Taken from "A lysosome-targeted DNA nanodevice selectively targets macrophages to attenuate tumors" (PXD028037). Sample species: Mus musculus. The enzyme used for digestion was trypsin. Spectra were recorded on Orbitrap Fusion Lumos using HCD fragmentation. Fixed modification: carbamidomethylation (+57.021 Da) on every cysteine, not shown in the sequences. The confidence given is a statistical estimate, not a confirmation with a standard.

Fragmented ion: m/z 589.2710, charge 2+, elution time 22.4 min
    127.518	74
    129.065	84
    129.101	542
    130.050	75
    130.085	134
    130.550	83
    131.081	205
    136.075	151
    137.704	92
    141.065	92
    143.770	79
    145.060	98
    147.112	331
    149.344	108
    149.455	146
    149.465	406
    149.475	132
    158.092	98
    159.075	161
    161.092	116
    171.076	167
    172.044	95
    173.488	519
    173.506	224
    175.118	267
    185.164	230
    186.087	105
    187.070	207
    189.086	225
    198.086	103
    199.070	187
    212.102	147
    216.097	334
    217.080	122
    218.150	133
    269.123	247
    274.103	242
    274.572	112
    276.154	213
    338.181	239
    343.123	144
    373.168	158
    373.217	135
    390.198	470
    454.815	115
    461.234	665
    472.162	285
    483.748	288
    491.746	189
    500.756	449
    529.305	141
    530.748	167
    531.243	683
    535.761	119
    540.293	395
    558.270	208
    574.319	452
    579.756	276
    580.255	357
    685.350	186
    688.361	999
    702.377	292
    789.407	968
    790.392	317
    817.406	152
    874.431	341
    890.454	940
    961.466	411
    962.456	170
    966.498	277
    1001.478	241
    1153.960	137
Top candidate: ESSGEVSETPR
How sure: high
Calculated monoisotopic mass: 1176.5259 Da
Precursor error: +1.3 ppm
Share of listed intensity explained: 22%
Bonds covered: 6 of 10
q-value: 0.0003
Order not shown by the fragments: E1-S2, V6-E8, T9-P10
Fragment assignments: 158.092 -> y1-NH3 | 175.118 -> y1 | 189.086 -> a2 | 199.070 -> b2-H2O | 217.080 -> b2 | 274.103 -> int(SGE) | 343.123 -> b4-H2O | 373.168 -> int(SGEV) | 373.217 -> y3 | 472.162 -> b5-H2O | 580.255 -> p-H2O++ | 688.361 -> y6 | 817.406 -> y7 | 874.431 -> y8 | 961.466 -> y9